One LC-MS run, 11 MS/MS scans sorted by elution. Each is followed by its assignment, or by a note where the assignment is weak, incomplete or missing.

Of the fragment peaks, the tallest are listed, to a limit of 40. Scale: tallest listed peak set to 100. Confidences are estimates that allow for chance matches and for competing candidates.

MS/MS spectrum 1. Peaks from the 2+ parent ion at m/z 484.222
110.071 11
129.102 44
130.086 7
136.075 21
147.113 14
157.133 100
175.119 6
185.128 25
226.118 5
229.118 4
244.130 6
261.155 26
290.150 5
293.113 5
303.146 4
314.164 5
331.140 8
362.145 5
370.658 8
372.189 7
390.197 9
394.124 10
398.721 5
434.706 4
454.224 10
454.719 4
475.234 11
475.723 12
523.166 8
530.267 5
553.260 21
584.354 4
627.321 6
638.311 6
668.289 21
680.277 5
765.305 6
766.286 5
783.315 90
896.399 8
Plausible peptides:
- ALDDYENK (very strong, 99%)
PTMs: none | Molecular formula: C41H62N10O17 | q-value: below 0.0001 | Stretches of unproven order: none
Fragment annotation: 129.102 [y1-H2O], 130.086 [y1-NH3], 136.075 [immonium Y], 147.113 [y1], 157.133 [a2], 185.128 [b2], 229.118 [int LD], 244.130 [y2-NH3], 261.155 [y2], 293.113 [int YE], 372.189 [y3-H2O], 390.197 [y3], 394.124 [int DDY], 523.166 [int DDYE], 553.260 [y4], 668.289 [y5], 765.305 [y6-H2O], 766.286 [y6-NH3], 783.315 [y6], 896.399 [y7]

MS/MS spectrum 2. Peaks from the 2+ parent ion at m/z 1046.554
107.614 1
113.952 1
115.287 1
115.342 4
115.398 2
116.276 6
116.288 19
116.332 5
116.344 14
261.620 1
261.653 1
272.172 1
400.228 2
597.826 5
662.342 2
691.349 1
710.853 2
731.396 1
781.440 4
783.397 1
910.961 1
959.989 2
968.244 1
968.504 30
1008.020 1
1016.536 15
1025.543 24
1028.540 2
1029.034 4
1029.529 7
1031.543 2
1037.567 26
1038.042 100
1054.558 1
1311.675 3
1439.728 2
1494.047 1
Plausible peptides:
- NLLVSGANERQEQPRQPR (strong, 90%)
PTMs: none | Molecular formula: C86H146N32O29 | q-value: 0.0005 | Stretches of unproven order: N1-S5, G6-N8, Q11-E12, P14-R15, P17-R18
Fragment annotation: 272.172 [y2], 400.228 [y3], 597.826 [y9++], 662.342 [y10++], 710.853 [y11-NH3++], 781.440 [y6], 783.397 [y13++], 910.961 [b16++], 1037.567 [precursor-H2O++], 1038.042 [precursor-NH3++], 1054.558 [b10], 1311.675 [b12], 1439.728 [b13]

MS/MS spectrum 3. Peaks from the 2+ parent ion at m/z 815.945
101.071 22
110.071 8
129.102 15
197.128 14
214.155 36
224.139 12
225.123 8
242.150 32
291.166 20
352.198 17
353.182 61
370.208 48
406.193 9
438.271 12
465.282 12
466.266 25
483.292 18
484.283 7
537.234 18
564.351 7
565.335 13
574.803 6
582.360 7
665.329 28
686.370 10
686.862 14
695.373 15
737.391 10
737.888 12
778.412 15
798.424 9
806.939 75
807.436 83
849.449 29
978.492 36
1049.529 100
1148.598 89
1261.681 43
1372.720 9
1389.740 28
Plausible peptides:
- QLQIVAEAIKMDSGK (very strong, 99%)
PTMs: none | Molecular formula: C70H123N19O23S | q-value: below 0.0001 | Stretches of unproven order: Q1-L2, S13-K15
Fragment annotation: 101.071 [a1], 129.102 [y1-H2O], 214.155 [a2], 224.139 [b2-H2O], 225.123 [b2-NH3], 242.150 [b2], 291.166 [y3], 352.198 [b3-H2O], 353.182 [b3-NH3], 370.208 [b3], 406.193 [y4], 465.282 [b4-H2O], 466.266 [b4-NH3], 483.292 [b4], 537.234 [y5], 564.351 [b5-H2O], 565.335 [b5-NH3], 574.803 [y11++], 582.360 [b5], 665.329 [y6], 686.370 [y13-H2O++], 686.862 [y13-NH3++], 695.373 [y13++], 778.412 [y7], 806.939 [precursor-H2O++], 807.436 [precursor-NH3++], 849.449 [y8], 978.492 [y9], 1049.529 [y10], 1148.598 [y11], 1261.681 [y12], 1372.720 [y13-NH3], 1389.740 [y13]

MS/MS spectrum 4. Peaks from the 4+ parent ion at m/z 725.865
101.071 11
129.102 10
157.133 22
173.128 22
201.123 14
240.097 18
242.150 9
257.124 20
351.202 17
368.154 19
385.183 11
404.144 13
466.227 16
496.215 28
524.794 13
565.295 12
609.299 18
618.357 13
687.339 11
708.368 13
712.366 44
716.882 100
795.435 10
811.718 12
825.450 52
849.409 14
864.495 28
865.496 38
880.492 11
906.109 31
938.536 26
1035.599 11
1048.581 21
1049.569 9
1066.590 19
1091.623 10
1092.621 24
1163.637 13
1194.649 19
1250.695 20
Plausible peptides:
- ALGLIDQHDSYRLPKDEEWSSWVR (weak, 60%)
Fragment annotation: 101.071 [immonium Q], 157.133 [a2], 242.150 [b3], 466.227 [y7-H2O++], 811.718 [y19+++], 849.409 [y20+++], 906.109 [y22+++]
Looks chimeric with: QQQQIIFVDGFK/2 at m/z 725.88, with 257.124 [b2], 351.202 [y3], 385.183 [b3], 565.295 [y5], 712.366 [y6], 825.450 [y7], 938.536 [y8], 1066.590 [y9], 1194.649 [y10]

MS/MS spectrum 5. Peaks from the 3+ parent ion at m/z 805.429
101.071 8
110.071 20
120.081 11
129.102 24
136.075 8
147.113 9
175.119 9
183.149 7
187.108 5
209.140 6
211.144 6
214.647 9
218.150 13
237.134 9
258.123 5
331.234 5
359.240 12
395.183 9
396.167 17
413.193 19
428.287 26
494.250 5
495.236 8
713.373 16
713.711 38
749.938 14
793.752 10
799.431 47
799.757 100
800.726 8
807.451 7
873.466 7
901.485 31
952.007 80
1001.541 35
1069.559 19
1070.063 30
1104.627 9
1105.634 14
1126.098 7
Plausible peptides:
- QFHVTGMDSLLAGAIATRADAIR (strong, 90%)
PTMs: none | Molecular formula: C104H172N32O32S | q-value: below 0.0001 | Stretches of unproven order: Q1-F2, G6-M7, S9-D20, A21-I22
Fragment annotation: 101.071 [a1], 110.071 [immonium H], 120.081 [immonium F], 175.119 [y1], 209.140 [int HV-CO], 237.134 [int HV], 258.123 [b2-H2O], 359.240 [y3], 395.183 [b3-H2O], 396.167 [b3-NH3], 413.193 [b3], 494.250 [b4-H2O], 495.236 [b4-NH3], 713.711 [y21+++], 749.938 [y15++], 799.757 [precursor-NH3+++], 807.451 [y16++], 901.485 [y18++], 952.007 [y19++], 1001.541 [y20++], 1070.063 [y21++]

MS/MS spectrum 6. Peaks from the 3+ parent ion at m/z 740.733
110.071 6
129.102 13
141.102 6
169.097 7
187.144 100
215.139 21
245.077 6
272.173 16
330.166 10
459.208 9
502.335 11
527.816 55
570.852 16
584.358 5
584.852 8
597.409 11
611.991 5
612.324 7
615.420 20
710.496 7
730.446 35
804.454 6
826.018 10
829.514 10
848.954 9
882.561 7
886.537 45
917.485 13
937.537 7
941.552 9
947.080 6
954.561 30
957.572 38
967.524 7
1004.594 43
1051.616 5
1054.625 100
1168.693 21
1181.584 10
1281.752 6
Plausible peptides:
- SSIVHELLELYRNPPAEPR (weak, 60%)
Fragment annotation: 110.071 [immonium H], 272.173 [y2], 848.954 [y14++], 917.485 [y15++]
Looks chimeric with: TIDELKKLNLPAGVDITIRI/3 at m/z 741.44, with 215.139 [b2], 330.166 [b3], 459.208 [b4], 502.335 [y4], 615.420 [y5], 730.446 [y6], 829.514 [y7], 886.537 [y8], 957.572 [y9], 1054.625 [y10], 1168.693 [b10], 1281.752 [y12]

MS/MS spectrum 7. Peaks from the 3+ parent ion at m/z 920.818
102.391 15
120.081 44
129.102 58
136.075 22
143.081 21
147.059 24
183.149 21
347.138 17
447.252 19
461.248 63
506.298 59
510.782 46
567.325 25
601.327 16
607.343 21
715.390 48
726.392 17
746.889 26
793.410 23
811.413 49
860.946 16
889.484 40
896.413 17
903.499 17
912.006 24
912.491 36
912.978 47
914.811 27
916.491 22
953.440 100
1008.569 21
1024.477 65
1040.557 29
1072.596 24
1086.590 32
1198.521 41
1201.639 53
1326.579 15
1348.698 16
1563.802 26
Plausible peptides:
- SRLEQLGHVLTEEEVNTVFERFK (strong, 90%)
PTMs: none | Molecular formula: C122H194N34O39 | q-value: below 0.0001 | Stretches of unproven order: S1-H8, T11-E13, N16-V18, F19-K23
Fragment annotation: 120.081 [immonium F], 129.102 [y1-H2O], 461.248 [b8++], 510.782 [b9++], 567.325 [b10++], 726.392 [y5], 746.889 [b13++], 811.413 [b14++], 860.946 [b15++], 914.811 [precursor-H2O+++], 1040.557 [y8]

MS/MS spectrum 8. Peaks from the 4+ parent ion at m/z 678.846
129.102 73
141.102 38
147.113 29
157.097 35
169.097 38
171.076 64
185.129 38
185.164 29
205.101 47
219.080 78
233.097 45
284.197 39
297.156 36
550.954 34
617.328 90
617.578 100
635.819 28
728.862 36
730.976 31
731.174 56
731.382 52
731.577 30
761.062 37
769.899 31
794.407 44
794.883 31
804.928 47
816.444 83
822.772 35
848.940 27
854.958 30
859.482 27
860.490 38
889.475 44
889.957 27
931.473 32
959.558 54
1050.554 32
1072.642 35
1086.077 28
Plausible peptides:
- DMPAQAAEVYHDLVKLDPTDSVAVK (weak, 60%)
Fragment annotation: 129.102 [y1-H2O], 147.113 [y1], 219.080 [a2], 617.328 [y23++++], 617.578 [y23++++ iso1], 816.444 [y8], 822.772 [y23+++], 931.473 [y9]

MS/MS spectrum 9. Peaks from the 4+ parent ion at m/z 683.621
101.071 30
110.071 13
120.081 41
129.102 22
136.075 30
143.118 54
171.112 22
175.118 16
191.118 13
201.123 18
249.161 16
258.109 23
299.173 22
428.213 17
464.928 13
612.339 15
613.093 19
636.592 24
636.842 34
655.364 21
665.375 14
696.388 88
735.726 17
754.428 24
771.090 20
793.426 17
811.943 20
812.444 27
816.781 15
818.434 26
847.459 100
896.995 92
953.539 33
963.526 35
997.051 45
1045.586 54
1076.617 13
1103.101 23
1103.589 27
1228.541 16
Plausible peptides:
- GIQEVDPSLVADQVRINLEHFPVR (very strong, 99%)
PTMs: none | Molecular formula: C121H195N35O37 | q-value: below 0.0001 | Stretches of unproven order: G1-I2, Q13-E19, H20-V23
Fragment annotation: 101.071 [immonium Q], 110.071 [immonium H], 120.081 [immonium F], 143.118 [a2], 171.112 [b2], 175.118 [y1], 201.123 [int SL], 258.109 [int QE], 299.173 [b3], 428.213 [b4], 655.364 [y5], 735.726 [y19+++], 754.428 [y12++], 811.943 [y13++], 812.444 [y13++ iso1], 847.459 [y14++], 896.995 [y15++], 953.539 [y16++], 997.051 [y17++], 1045.586 [y18++], 1103.101 [y19++]

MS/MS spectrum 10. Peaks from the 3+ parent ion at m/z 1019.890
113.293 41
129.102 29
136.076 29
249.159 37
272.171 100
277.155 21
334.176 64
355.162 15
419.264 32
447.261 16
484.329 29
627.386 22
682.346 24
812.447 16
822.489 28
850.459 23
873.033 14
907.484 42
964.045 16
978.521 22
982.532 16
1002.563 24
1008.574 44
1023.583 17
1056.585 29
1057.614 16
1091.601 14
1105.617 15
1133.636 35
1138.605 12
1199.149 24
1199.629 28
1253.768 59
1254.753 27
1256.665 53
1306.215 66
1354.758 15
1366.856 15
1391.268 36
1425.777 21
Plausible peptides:
- LYGIVDMGYTAEHQLLPVTEKLLAGGLR (strong, 90%)
PTMs: none | Molecular formula: C139H225N35O40S | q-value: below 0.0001 | Stretches of unproven order: L1-Y2, G8-Y9, T10-E12, H13-L15, P17-R28
Fragment annotation: 136.076 [immonium Y], 249.159 [a2], 277.155 [b2], 334.176 [b3], 419.264 [a4], 447.261 [b4], 627.386 [y12++], 873.033 [y16++], 964.045 [y18-H2O++], 1023.583 [y19++], 1133.636 [y21++], 1199.149 [y22++], 1253.768 [y12], 1256.665 [y23++], 1306.215 [y24++], 1366.856 [y13], 1391.268 [y26++]

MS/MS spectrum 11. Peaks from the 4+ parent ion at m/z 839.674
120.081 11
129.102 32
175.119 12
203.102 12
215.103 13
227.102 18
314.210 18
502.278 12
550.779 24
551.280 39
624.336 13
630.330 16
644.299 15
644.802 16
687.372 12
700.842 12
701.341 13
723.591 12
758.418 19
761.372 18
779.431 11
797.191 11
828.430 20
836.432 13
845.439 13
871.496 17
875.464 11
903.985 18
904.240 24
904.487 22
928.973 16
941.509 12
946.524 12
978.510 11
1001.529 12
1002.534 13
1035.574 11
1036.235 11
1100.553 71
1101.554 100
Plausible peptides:
- M[Oxidation]FKANHVWEQLVNAGSDAIDEIIAEASKPR (strong, 85%)
PTMs: oxidation on M1 | Molecular formula: C147H231N41O47S | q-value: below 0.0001 | Stretches of unproven order: M1-Q10, N13-A14, G15-I22, E25-P29
Fragment annotation: 120.081 [immonium F], 175.119 [y1], 203.102 [b3-H2O++], 644.299 [b10++], 644.802 [b10++ iso1], 687.372 [y6], 700.842 [b11++], 701.341 [b11++ iso1], 758.418 [y7], 836.432 [y16++], 871.496 [y8], 928.973 [y18++], 978.510 [y19++]

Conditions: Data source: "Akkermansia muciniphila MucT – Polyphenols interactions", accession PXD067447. The biological source of the sample is Akkermansia muciniphila ATCC BAA-835. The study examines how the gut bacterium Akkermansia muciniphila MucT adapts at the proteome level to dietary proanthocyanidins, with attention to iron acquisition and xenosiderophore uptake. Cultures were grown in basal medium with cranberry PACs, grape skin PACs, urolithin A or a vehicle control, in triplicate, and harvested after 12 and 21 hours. Conditions of this sample: strain: MucT (ATCC BAA-835); material: cells; medium: basal medium; treatment: vehicle control; time: 21 h. Protease for the digest: trypsin. The measurements used Orbitrap Exploris 480 as the mass spectrometer and HCD for fragmentation.